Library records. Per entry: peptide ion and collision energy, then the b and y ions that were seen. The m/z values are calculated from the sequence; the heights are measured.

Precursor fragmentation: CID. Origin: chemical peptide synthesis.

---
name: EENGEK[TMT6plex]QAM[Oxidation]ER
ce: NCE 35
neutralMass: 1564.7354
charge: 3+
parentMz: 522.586
peaks:
  175.119: 11  # y1
  226.102: 3  # y3++
  259.092: 6  # b2
  261.621: 6  # y4++
  304.162: 15  # y2
  325.650: 4  # y5++
  373.135: 7  # b3
  430.157: 3  # b4
  451.197: 47  # y3
  504.279: 100  # y6++
  558.280: 7  # b8++
  559.199: 4  # b5
  568.800: 17  # y7++
  597.311: 19  # y8++
  650.293: 42  # y5
  654.332: 35  # y9++
  696.319: 10  # b10++
  718.854: 4  # y10++
  916.457: 3  # b6

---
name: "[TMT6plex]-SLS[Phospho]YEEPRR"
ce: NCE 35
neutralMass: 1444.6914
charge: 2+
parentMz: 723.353
peaks:
  317.202: 9  # b1
  331.220: 2  # y2
  343.683: 1  # y5++
  425.214: 2  # y6++
  428.273: 100  # y3
  430.286: 30  # b2
  508.714: 1  # y7++
  557.315: 49  # y4
  565.255: 5  # y8++
  597.285: 75  # b3
  636.297: 9  # b8++
  686.358: 14  # y5
  760.348: 3  # b4
  849.421: 20  # y6
  889.391: 36  # b5
  1016.420: 7  # y7
  1018.433: 73  # b6
  1115.486: 1  # b7
  1129.504: 1  # y8
  1271.587: 22  # b8

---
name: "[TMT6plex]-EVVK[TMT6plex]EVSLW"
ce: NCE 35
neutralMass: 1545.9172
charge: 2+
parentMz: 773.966
peaks:
  318.181: 1  # y2
  359.213: 12  # b1
  457.807: 3  # b4++
  458.281: 30  # b2
  522.329: 50  # b5++
  557.350: 9  # b3
  571.863: 66  # b6++
  615.379: 100  # b7++
  633.324: 1  # y5
  671.921: 73  # b8++
  914.608: 4  # b4
  990.582: 12  # y6
  1043.650: 5  # b5
  1089.651: 12  # y7
  1142.719: 5  # b6
  1188.719: 13  # y8
  1229.751: 4  # b7
  1342.835: 1  # b8

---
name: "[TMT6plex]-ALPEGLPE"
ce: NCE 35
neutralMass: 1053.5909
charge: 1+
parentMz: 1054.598
peaks:
  301.207: 2  # b1
  414.291: 19  # b2
  511.344: 2  # b3
  544.261: 4  # y5
  640.387: 12  # b4
  641.314: 8  # y6
  697.408: 29  # b5
  754.398: 4  # y7
  810.492: 100  # b6
  907.545: 2  # b7

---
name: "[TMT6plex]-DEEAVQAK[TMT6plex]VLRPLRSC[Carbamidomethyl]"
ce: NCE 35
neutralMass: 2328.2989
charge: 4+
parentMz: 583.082
peaks:
  179.048: 2  # y1
  266.081: 4  # y2
  316.663: 2  # y5++
  345.197: 13  # b1
  451.255: 2  # y7++
  474.240: 17  # b2
  500.790: 2  # y8++
  519.647: 8  # y11+++
  535.266: 4  # y4
  552.670: 6  # y12+++
  566.670: 25  # b11+++
  603.282: 43  # b3
  619.363: 30  # y14+++
  632.318: 53  # y5
  636.715: 9  # b13+++
  662.377: 64  # y15+++
  665.374: 21  # b8++
  674.319: 100  # b4
  679.419: 8  # y9++
  688.749: 9  # b14+++
  714.937: 49  # y10++
  717.760: 4  # b15+++
  771.451: 34  # b10++
  773.388: 30  # b5
  778.966: 30  # y11++
  828.501: 6  # y12++
  849.501: 2  # b11++
  864.019: 6  # y13++
  901.504: 6  # y7
  928.541: 4  # y14++
  972.484: 4  # b7
  993.062: 4  # y15++
  1000.572: 4  # y8

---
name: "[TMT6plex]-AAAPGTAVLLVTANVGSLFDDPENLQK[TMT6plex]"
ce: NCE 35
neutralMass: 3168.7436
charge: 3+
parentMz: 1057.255
peaks:
  372.244: 3  # b2
  376.276: 21  # y1
  443.282: 10  # b3
  479.282: 2  # y6++
  504.334: 12  # y2
  594.309: 1  # y8++
  597.356: 16  # b5
  617.418: 7  # y3
  698.403: 2  # b6
  724.385: 1  # y10++
  731.461: 9  # y4
  767.901: 1  # y11++
  769.441: 8  # b7
  796.412: 3  # y12++
  860.504: 1  # y5
  868.509: 11  # b8
  902.968: 4  # y14++
  938.486: 1  # y15++
  957.557: 40  # y6
  981.593: 12  # b9
  989.010: 1  # y16++
  1038.544: 3  # y17++
  1072.584: 27  # y7
  1094.677: 16  # b10
  1095.086: 6  # y18++
  1187.611: 37  # y8
  1193.745: 37  # b11
  1294.793: 8  # b12
  1315.716: 1  # y23++
  1334.679: 100  # y9
  1365.830: 7  # b13
  1447.763: 9  # y10
  1479.873: 4  # b14
  1534.795: 7  # y11
  1578.942: 9  # b15
  1591.817: 23  # y12
  1635.963: 2  # b16
  1690.885: 2  # y13
  1804.928: 2  # y14
  1836.079: 2  # b18

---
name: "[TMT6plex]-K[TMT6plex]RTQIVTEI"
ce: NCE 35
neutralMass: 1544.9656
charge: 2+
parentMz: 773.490
peaks:
  486.821: 14  # b4++
  543.363: 22  # b5++
  587.428: 4  # b1
  592.898: 49  # b6++
  643.421: 45  # b7++
  702.403: 2  # y6
  707.943: 100  # b8++
  743.529: 14  # b2
  959.552: 4  # y8
  972.635: 4  # b4
  1085.719: 4  # b5
  1184.788: 6  # b6

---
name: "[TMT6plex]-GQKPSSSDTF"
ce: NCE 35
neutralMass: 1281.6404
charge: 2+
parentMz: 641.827
peaks:
  267.134: 5  # y2
  287.192: 5  # b1
  364.219: 5  # b5++
  382.161: 3  # y3
  407.735: 5  # b6++
  415.250: 21  # b2
  434.706: 3  # y8++
  451.251: 7  # b7++
  469.193: 3  # y4
  498.735: 4  # y9++
  508.764: 100  # b8++
  543.345: 74  # b3
  556.225: 5  # y5
  559.288: 83  # b9++
  727.430: 11  # b5
  740.310: 46  # y7
  814.462: 8  # b6
  868.405: 3  # y8
  901.494: 3  # b7
  1016.521: 9  # b8

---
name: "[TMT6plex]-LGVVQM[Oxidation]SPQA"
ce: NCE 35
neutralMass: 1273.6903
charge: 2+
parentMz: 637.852
peaks:
  218.114: 1  # y2
  315.166: 52  # y3
  343.254: 7  # b1
  400.276: 1  # b2
  402.198: 23  # y4
  499.344: 22  # b3
  549.234: 16  # y5
  598.413: 44  # b4
  677.292: 26  # y6
  726.471: 22  # b5
  776.361: 15  # y7
  873.507: 36  # b6
  875.429: 7  # y8
  932.451: 6  # y9
  960.539: 100  # b7

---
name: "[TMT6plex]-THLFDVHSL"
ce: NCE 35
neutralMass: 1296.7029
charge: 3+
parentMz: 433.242
peaks:
  132.102: 2  # y1
  219.134: 18  # y2
  234.642: 16  # b2++
  291.184: 40  # b3++
  331.218: 4  # b1
  356.193: 7  # y3
  359.182: 7  # y6++
  364.718: 18  # b4++
  415.724: 18  # y7++
  422.232: 93  # b5++
  455.261: 18  # y4
  468.277: 100  # b2
  471.766: 13  # b6++
  540.295: 38  # b7++
  570.288: 64  # y5
  581.361: 11  # b3
  583.811: 16  # b8++
  717.357: 40  # y6
  830.441: 4  # y7
  843.456: 2  # b5
  942.525: 11  # b6

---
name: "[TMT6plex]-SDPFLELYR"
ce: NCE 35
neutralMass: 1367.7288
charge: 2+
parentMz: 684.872
peaks:
  317.202: 5  # b1
  338.182: 1  # y2
  432.229: 87  # b2
  451.266: 13  # y3
  580.309: 2  # y4
  676.350: 11  # b4
  693.393: 1  # y5
  789.434: 5  # b5
  918.477: 18  # b6
  937.514: 100  # y7
  1031.561: 8  # b7
  1052.541: 2  # y8
  1194.624: 4  # b8

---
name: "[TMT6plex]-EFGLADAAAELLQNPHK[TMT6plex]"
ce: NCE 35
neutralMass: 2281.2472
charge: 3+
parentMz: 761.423
peaks:
  257.171: 8  # y2++
  305.697: 12  # y3++
  359.213: 3  # b1
  362.719: 5  # y4++
  376.276: 93  # y1
  426.748: 3  # y5++
  483.290: 10  # y6++
  506.281: 7  # b2
  513.335: 31  # y2
  539.832: 19  # y7++
  563.303: 8  # b3
  604.353: 15  # y8++
  610.387: 100  # y3
  639.872: 8  # y9++
  675.391: 10  # y10++
  676.387: 32  # b4
  710.909: 42  # y11++
  724.430: 80  # y4
  747.424: 58  # b5
  768.423: 3  # y12++
  803.941: 15  # y13++
  852.489: 25  # y5
  860.483: 7  # y14++
  862.451: 31  # b6
  888.994: 24  # y15++
  933.488: 27  # b7
  953.997: 32  # b16++
  962.528: 12  # y16++
  965.573: 20  # y6
  1004.525: 31  # b8
  1075.562: 10  # b9
  1078.657: 3  # y7
  1204.605: 25  # b10
  1207.700: 5  # y8
  1278.737: 3  # y9
  1317.689: 8  # b11
  1430.773: 7  # b12
  1558.831: 3  # b13
  1672.874: 5  # b14

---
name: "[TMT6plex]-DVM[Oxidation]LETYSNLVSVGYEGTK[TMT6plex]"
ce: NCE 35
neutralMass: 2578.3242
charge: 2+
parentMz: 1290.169
peaks:
  376.276: 5  # y1
  444.266: 6  # b2
  477.323: 3  # y2
  534.345: 23  # y3
  591.301: 5  # b3
  641.366: 1  # y10++
  663.387: 11  # y4
  698.388: 1  # y11++
  704.385: 5  # b4
  741.904: 2  # y12++
  826.451: 10  # y5
  833.428: 15  # b5
  883.472: 84  # y6
  934.475: 12  # b6
  938.481: 2  # y15++
  982.541: 24  # y7
  995.023: 2  # y16++
  1068.540: 5  # y17++
  1069.573: 100  # y8
  1097.539: 11  # b7
  1118.074: 2  # y18++
  1168.641: 32  # y9
  1184.571: 7  # b8
  1298.614: 7  # b9
  1395.768: 12  # y11
  1411.698: 19  # b10
  1482.800: 23  # y12
  1510.766: 38  # b11
  1597.798: 7  # b12
  1645.864: 12  # y13
  1696.866: 4  # b13
  1746.911: 17  # y14
  1753.888: 3  # b14
  1875.954: 6  # y15
  1916.951: 2  # b15
  1989.038: 4  # y16

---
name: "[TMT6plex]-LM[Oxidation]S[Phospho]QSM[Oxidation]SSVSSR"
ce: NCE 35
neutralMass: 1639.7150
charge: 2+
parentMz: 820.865
peaks:
  262.151: 8  # y2
  311.661: 3  # y6++
  343.254: 33  # b1
  349.183: 42  # y3
  385.179: 2  # y7++
  428.695: 4  # y8++
  448.251: 27  # y4
  490.290: 28  # b2
  492.724: 4  # y9++
  535.283: 27  # y5
  576.224: 6  # y10++
  622.315: 53  # y6
  649.741: 19  # y11++
  657.288: 8  # b3
  769.351: 31  # y7
  785.347: 29  # b4
  856.383: 55  # y8
  872.379: 10  # b5
  984.441: 100  # y9
  1019.414: 11  # b6
  1106.446: 3  # b7
  1151.440: 22  # y10
  1193.478: 3  # b8
  1292.547: 9  # b9
  1298.475: 13  # y11
  1379.578: 2  # b10
  1466.611: 5  # b11